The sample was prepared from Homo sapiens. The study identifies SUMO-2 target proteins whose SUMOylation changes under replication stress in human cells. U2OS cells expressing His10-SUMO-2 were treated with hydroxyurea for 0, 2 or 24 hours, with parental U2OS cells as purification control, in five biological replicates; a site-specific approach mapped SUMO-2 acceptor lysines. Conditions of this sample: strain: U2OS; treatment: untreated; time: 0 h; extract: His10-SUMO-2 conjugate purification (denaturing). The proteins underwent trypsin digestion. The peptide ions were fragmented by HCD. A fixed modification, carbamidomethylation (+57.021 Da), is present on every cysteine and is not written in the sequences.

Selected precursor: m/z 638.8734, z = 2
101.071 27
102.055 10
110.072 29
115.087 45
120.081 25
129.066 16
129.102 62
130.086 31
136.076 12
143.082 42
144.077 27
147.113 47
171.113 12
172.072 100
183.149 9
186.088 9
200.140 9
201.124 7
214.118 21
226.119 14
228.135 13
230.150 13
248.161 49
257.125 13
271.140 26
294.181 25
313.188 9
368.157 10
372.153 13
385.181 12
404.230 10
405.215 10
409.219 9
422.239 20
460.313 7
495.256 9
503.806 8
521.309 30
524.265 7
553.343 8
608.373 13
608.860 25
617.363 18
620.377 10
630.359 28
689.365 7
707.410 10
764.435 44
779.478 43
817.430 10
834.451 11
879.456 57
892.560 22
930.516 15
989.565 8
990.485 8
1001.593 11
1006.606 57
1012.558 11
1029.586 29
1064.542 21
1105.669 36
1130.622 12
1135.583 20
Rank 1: (carb)-QVNIYRLVTK (0.99)
Theoretical neutral mass: 1275.7299 Da | Bonds covered: 8 of 9 | Order not fixed by the main ion series: Y5-R6
Peak identities: 172.072 (b1) | 129.102 (y1-18) | 1006.606 (y8) | 248.161 (y2) | 147.113 (y1) | 779.478 (y6) | 1105.669 (y9) | 130.086 (y1-17) | 1029.586 (b8) | 630.359 (p-17^2) | 144.077 (a1) | 101.071 (Q immonium) | 271.140 (b2) | 892.560 (y7) | 214.118 (VN internal) | 930.516 (b7) | 228.135 (NI internal) | 230.150 (y2-18) | 1130.622 (b9) | 136.076 (Y immonium) | 385.181 (b3) | 1012.558 (b8-17) | 1001.593 (a8) | 368.157 (b3-17) | 817.430 (b6) | 409.219 (b6^2) | 200.140 (NI-28 internal) | 553.343 (y9^2) | 503.806 (y8^2) | 201.124 (VT internal) | 460.313 (y4)